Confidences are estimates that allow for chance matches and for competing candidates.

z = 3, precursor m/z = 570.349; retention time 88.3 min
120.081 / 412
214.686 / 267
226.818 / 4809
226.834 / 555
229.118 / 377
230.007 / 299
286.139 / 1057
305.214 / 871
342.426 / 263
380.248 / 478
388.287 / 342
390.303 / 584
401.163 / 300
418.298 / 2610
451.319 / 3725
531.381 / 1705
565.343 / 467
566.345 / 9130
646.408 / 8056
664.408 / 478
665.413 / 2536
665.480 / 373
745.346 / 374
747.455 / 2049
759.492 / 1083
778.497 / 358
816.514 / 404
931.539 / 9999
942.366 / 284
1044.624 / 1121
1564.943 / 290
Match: [TMTpro]-ILDLGDLVDK[TMTpro] [0.50]; or [TMTpro]-ILDIGDLVDK[TMTpro] [0.50]
Mass alone cannot separate the I and L versions.
Neutral mass: 1708.025 Da
Labelled peaks, taking the likeliest candidate:
LD internal	229.118
DLG internal	286.139
whole tag	305.214
a1	390.303
DLGD internal	401.163
b1	418.298
y1	451.319
b2	531.381
y2	566.345
b3	646.408
y3	665.413
b4	759.492
y4	778.497
b5	816.514
b6	931.539
b7	1044.624

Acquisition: Taxon: Bdellovibrio bacteriovorus HD100. Sample conditions: strain: HD100 and K-12 MG1655; material: cell pellet; genotype: wild type; medium: Ca/HEPES buffer. The proteins underwent trypsin digestion. Which instrument? Orbitrap Fusion Lumos.